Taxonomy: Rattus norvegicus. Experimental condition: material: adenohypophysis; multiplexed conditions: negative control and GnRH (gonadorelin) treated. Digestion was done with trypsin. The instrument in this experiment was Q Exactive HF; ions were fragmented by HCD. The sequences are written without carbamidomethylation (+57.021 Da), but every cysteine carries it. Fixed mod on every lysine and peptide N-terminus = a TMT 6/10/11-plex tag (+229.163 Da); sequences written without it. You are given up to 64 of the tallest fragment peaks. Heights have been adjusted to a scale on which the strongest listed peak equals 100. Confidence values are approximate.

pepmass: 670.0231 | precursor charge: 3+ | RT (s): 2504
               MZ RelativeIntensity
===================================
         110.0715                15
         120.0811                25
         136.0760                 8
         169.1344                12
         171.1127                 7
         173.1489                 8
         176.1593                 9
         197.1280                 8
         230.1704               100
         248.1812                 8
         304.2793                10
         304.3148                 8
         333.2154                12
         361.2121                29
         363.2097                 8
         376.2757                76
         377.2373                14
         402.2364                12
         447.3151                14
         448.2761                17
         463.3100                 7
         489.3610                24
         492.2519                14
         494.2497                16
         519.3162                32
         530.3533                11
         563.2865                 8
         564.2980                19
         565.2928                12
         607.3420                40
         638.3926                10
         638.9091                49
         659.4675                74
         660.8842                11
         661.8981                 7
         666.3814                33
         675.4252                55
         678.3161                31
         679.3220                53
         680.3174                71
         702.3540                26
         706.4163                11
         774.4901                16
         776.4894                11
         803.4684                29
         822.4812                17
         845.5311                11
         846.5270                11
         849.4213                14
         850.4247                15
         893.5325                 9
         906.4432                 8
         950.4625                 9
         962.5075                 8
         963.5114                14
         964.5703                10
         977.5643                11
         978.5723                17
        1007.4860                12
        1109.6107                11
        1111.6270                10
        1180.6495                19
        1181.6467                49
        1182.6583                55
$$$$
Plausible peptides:
#1 EDIDFTGPTPVCAK, 0.99
Mods: only the fixed ones
Chemical formula: C83[13C]8H144N18[15N]2O28S
Precursor error: +4.3 ppm
Share of listed intensity explained: 28%
Bonds covered: 9 of 13
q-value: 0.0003
Order not shown by the fragments: E1-D4, P8-T9
Annotation: 120.0811 (imm(F)), 230.1704 (cleaved tag), 376.2757 (y1), 402.2364 (y5^2), 447.3151 (y2), 607.3420 (y3), 702.3540 (b4), 706.4163 (y4), 803.4684 (y5), 849.4213 (b5), 850.4247 (b5 iso1), 950.4625 (b6), 1007.4860 (b7)